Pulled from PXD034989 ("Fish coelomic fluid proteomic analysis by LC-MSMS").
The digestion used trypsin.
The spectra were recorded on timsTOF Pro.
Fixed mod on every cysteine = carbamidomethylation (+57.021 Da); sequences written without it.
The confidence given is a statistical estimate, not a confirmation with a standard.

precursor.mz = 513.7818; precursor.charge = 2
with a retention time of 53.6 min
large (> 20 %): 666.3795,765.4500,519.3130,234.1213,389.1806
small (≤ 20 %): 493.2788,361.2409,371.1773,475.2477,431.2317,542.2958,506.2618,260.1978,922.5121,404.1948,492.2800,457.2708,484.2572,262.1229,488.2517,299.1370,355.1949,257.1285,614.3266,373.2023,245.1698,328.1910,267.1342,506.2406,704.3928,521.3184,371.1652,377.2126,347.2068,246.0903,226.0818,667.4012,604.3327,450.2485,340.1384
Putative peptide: NFVFGTTIK
Conf.: almost certain
Not ruled out: none
Theoretical neutral mass: 1025.5546 Da; Precursor error: -5.4 ppm; Intensity explained: 51%; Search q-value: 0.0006; Measured neutral mass: 1025.549 Da
Labelled peaks: y2 (260.1978), y3 (361.2409), y5 (519.3130), y6 (666.3795), y7 (765.4500), b2 (262.1229), a2 (234.1213)